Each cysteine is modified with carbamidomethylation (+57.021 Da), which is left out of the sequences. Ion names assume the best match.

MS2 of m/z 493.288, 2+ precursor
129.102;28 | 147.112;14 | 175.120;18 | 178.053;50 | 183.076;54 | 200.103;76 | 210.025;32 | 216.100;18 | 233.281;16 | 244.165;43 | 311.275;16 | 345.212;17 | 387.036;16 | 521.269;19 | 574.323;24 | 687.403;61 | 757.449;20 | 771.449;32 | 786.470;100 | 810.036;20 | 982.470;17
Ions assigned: [(147.11, "y1 +K"), (244.17, "y2 +P"), (345.21, "y3 +T"), (574.32, "y5 +QT"), (687.40, "y6 +L"), (786.47, "y7 +V"), (200.10, "b2 +AQ"), (129.10, "y1-H2O"), (183.08, "b2-NH3")]
First choice: AQVLQTTPK
Confidence: 99%
PTMs: none
Formula: C43H76N12O14
Calculated monoisotopic mass: 984.5604 Da
Explained intensity: 60%
Cleavages seen: 6 of 8
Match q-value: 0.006
Organism: Drosophila melanogaster

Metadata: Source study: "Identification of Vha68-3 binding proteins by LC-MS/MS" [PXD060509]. The origin of the sample is Drosophila melanogaster. Conditions of this sample: strain: S2 cell line; material: cells; extract: anti-HA immunoprecipitate, in-gel digest. Proteolytic enzyme: trypsin. Run on Orbitrap Fusion Lumos. The peak lists were processed by MaxQuant, which moves fragments of known charge to their 1+ m/z.